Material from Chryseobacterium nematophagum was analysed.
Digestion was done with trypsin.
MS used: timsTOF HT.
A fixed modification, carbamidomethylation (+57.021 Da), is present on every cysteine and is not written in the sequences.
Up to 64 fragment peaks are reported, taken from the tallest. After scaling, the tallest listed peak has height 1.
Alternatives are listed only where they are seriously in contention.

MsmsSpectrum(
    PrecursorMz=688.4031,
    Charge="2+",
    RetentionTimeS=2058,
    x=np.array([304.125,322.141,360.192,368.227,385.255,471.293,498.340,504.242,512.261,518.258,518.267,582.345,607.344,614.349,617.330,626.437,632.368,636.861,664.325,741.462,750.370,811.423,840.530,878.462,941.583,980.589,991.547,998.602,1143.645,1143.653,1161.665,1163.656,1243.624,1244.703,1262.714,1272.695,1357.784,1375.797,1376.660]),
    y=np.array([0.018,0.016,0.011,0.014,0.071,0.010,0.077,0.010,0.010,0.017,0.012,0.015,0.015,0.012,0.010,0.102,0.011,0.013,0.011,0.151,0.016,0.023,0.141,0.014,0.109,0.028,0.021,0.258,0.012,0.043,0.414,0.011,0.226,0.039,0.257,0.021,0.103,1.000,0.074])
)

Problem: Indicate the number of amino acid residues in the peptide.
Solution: Its length is 12 residues.

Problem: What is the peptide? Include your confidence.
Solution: LTYGTVDKLPIR [99%]

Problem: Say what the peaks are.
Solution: TYG internal = 322.141, b3-H2O = 360.192, y3-NH3 = 368.227, y3 = 385.255, y8²⁺ = 471.293, y4 = 498.340, b5-H2O = 518.258, b6-H2O = 617.330, y5 = 626.437, y6 = 741.462, b7 = 750.370, y7 = 840.530, b8 = 878.462, y8 = 941.583, y9-H2O = 980.589, b9 = 991.547, y9 = 998.602, y10-H2O = 1143.653, y10 = 1161.665, y11-H2O = 1244.703, y11 = 1262.714, precursor = 1375.797

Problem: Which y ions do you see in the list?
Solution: y3, y4, y5, y6, y7, y8, y9, y10 and y11.

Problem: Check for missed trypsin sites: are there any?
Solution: No cut occurred after K8, so the count is 1.